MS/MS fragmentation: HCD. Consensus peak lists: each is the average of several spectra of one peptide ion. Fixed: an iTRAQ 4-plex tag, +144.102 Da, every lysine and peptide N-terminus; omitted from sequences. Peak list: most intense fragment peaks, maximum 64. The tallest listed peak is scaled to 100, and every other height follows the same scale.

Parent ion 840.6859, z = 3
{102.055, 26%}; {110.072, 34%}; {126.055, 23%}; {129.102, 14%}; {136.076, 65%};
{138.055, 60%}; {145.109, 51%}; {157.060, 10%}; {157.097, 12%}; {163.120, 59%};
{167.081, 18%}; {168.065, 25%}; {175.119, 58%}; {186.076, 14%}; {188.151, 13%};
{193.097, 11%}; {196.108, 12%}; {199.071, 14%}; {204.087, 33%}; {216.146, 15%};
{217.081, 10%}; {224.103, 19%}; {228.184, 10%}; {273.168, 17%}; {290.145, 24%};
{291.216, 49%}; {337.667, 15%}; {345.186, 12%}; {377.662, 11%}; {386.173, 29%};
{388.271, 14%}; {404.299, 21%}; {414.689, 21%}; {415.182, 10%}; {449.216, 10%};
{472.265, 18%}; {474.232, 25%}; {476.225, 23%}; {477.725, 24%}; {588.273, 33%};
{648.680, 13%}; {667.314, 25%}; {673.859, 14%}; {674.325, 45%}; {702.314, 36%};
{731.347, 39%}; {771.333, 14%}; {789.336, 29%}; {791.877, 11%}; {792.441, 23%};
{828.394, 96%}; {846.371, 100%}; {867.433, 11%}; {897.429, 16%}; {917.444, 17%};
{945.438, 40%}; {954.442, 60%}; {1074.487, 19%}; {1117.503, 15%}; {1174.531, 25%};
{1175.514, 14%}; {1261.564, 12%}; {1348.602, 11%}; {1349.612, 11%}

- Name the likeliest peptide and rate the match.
  1. AEENNSGVESSGYGS(ph)PGPTWDR, probability 99%

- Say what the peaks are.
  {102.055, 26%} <E immonium>; {110.072, 34%} <n/a>; {126.055, 23%} <n/a>; {129.102, 14%} <int GV-CO>; {136.076, 65%} <Y immonium>;
{138.055, 60%} <n/a>; {145.109, 51%} <cleaved tag>; {157.060, 10%} <n/a>; {157.097, 12%} <int GV>; {163.120, 59%} <n/a>;
{167.081, 18%} <n/a>; {168.065, 25%} <n/a>; {175.119, 58%} <y(1)>; {186.076, 14%} <n/a>; {188.151, 13%} <a(1)>;
{193.097, 11%} <n/a>; {196.108, 12%} <n/a>; {199.071, 14%} <int ES-H2O>; {204.087, 33%} <n/a>; {216.146, 15%} <b(1)>;
{217.081, 10%} <int ES>; {224.103, 19%} <n/a>; {228.184, 10%} <n/a>; {273.168, 17%} <n/a>; {290.145, 24%} <y(2)>;
{291.216, 49%} <n/a>; {337.667, 15%} <y(5)++>; {345.186, 12%} <b(2)>; {377.662, 11%} <n/a>; {386.173, 29%} <n/a>;
{388.271, 14%} <n/a>; {404.299, 21%} <n/a>; {414.689, 21%} <n/a>; {415.182, 10%} <n/a>; {449.216, 10%} <y(8)-H3PO4++>;
{472.265, 18%} <n/a>; {474.232, 25%} <b(3)>; {476.225, 23%} <y(3)>; {477.725, 24%} <y(9)-H3PO4++>; {588.273, 33%} <b(4)>;
{648.680, 13%} <n/a>; {667.314, 25%} <n/a>; {673.859, 14%} <n/a>; {674.325, 45%} <y(5)>; {702.314, 36%} <b(5)>;
{731.347, 39%} <y(6)>; {771.333, 14%} <b(6)-H2O>; {789.336, 29%} <n/a>; {791.877, 11%} <n/a>; {792.441, 23%} <n/a>;
{828.394, 96%} <y(7)>; {846.371, 100%} <b(7)>; {867.433, 11%} <n/a>; {897.429, 16%} <y(8)-H3PO4>; {917.444, 17%} <a(8)>;
{945.438, 40%} <b(8)>; {954.442, 60%} <y(9)-H3PO4>; {1074.487, 19%} <b(9)>; {1117.503, 15%} <y(10)-H3PO4>; {1174.531, 25%} <y(11)-H3PO4>;
{1175.514, 14%} <n/a>; {1261.564, 12%} <y(12)-H3PO4>; {1348.602, 11%} <y(13)-H3PO4>; {1349.612, 11%} <y(13)-H3PO4 isotope>

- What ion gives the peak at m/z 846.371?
  The ion b(7) accounts for m/z 846.371: the first 7 residues (AEENNSG), charge 1+.

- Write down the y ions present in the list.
  y1, y2, y3, y5, y6 and y7.

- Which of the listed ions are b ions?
  b1, b2, b3, b4, b5, b7, b8 and b9.